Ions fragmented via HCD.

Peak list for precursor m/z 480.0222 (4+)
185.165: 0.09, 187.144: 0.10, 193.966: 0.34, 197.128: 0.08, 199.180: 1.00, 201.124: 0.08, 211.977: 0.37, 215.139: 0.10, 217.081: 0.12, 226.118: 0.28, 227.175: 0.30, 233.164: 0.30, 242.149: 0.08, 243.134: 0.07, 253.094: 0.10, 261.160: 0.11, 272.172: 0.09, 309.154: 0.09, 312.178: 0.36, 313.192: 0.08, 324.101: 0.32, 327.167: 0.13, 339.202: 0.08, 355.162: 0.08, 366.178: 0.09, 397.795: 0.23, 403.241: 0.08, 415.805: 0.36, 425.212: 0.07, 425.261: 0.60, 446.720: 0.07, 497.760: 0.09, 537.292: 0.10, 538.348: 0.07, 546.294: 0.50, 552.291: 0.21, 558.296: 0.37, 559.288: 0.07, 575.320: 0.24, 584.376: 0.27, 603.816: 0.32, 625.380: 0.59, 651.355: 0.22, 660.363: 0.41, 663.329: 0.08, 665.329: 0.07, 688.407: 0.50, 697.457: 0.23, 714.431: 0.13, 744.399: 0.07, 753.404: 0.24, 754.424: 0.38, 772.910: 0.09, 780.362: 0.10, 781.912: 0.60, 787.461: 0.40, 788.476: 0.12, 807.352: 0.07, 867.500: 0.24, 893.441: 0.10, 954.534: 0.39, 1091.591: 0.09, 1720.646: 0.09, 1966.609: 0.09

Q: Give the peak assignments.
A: 312.178 is y2, 425.261 is y3, 538.348 is y4, 625.380 is y5, 313.192 is y5^2, 754.424 is y6, 867.500 is y7, 954.534 is y8, 1091.591 is y9, 546.294 is y9^2, 603.816 is y10^2, 660.363 is y11^2, 753.404 is y13^2, 781.912 is y14^2, 227.175 is b2, 261.160 is y4-NH3^2, 537.292 is y9-H2O^2, 651.355 is y11-H2O^2, 744.399 is y13-H2O^2, 772.910 is y14-H2O^2, 199.180 is a2, 201.124 is internal SL, 215.139 is internal LE-CO, 217.081 is internal ES, 242.149 is internal LQ, 243.134 is internal LE, 253.094 is internal DH, 366.178 is internal LDH

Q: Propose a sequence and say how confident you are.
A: LLQGSVLDHSLESLIHR
Confidence in the match: 0.99